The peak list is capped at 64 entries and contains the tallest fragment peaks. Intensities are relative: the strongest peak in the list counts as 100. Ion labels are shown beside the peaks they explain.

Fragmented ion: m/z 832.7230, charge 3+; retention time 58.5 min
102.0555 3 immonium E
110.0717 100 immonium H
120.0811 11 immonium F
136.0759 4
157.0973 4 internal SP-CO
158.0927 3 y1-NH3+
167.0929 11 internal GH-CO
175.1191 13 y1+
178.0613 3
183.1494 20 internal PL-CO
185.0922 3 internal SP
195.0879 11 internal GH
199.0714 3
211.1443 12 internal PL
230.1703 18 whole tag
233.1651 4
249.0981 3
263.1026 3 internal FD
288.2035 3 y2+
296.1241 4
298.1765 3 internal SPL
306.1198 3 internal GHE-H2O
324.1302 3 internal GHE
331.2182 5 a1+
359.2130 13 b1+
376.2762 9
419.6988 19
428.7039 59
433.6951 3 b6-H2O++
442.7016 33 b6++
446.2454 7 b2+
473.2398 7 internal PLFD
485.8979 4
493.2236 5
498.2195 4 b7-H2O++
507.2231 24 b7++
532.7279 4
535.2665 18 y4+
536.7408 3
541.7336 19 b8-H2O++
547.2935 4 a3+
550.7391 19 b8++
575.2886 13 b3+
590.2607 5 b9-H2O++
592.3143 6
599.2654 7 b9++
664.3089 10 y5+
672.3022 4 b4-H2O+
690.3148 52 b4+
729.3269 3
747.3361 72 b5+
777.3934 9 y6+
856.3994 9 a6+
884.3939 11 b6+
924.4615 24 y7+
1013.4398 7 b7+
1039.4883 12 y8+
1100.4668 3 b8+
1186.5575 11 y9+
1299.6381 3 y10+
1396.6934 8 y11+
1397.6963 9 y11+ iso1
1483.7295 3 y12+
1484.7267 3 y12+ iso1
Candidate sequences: {"(tmt)-ESEDGHESPLFDFIESC(cam)LR": "99%"}
PTMs: a TMT 6/10/11-plex tag on the N-terminus and carbamidomethylation on C17; Chemical formula: C105[13C]4H163N26[15N]O38S; Monoisotopic mass: 2495.1478 Da; Share of listed intensity explained: 83%; Cleavages seen: 17 of 18; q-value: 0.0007; Organism: Mus musculus

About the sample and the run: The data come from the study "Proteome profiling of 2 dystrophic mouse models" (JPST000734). Biological source: Mus musculus. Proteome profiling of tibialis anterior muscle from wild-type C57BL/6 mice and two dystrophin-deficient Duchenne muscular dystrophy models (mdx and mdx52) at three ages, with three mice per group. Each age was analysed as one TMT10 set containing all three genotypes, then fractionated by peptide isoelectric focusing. Conditions of this sample: strain: C57BL/6 background; material: tibialis anterior muscle; health: mixed: healthy and Duchenne muscular dystrophy models; multiplexed genotypes: wild type, mdx, mdx52 (3 mice each); fraction: IEF fraction 17. The peptides result from digestion with trypsin. Fragment spectra were generated by HCD and measured on Q Exactive.